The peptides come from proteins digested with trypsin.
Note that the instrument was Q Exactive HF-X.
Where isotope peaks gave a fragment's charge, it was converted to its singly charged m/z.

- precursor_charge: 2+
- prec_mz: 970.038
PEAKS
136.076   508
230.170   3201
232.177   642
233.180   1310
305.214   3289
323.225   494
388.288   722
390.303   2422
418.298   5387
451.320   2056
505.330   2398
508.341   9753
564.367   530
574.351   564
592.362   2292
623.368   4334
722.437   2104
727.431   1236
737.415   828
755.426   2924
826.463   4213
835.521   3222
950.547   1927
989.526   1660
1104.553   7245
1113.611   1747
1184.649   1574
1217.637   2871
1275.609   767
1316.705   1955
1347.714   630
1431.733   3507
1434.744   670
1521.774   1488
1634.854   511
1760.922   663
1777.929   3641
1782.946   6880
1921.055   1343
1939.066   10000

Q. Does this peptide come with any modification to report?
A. Yes. To be listed: a TMTpro tag on the N-terminus and a TMTpro tag on K12.

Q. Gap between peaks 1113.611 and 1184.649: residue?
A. The gap amounts to 71.038; the matching residue is alanine (A) at residue mass 71.037.

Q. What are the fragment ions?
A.
- y1 +K(tmtpro), 451.320
- y2 +G, 508.341
- y3 +D, 623.368
- y4 +V, 722.437
- y5 +L, 835.521
- y6 +D, 950.547
- y7 +Y, 1113.611
- y8 +A, 1184.649
- y9 +Y, 1347.714
- y10 +S, 1434.744
- y11 +S, 1521.774
- b1 +(tmtpro)-L, 418.298
- b2 +S, 505.330
- b3 +S, 592.362
- b4 +Y, 755.426
- b5 +A, 826.463
- b6 +Y, 989.526
- b7 +D, 1104.553
- b8 +L, 1217.637
- b9 +V, 1316.705
- b10 +D, 1431.733
- b3-H2O, 574.351
- b4-H2O, 737.415
- a1, 390.303
- a3, 564.367
- a4, 727.431
- prec, 1939.066
- imm(Y), 136.076
- cleaved tag, 305.214

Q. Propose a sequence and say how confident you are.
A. (tmtpro)-LSSYAYDLVDGK(tmtpro), probability 0.99

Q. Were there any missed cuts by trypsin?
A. It has none.

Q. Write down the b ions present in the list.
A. b1, b2, b3, b4, b5, b6, b7, b8, b9 and b10.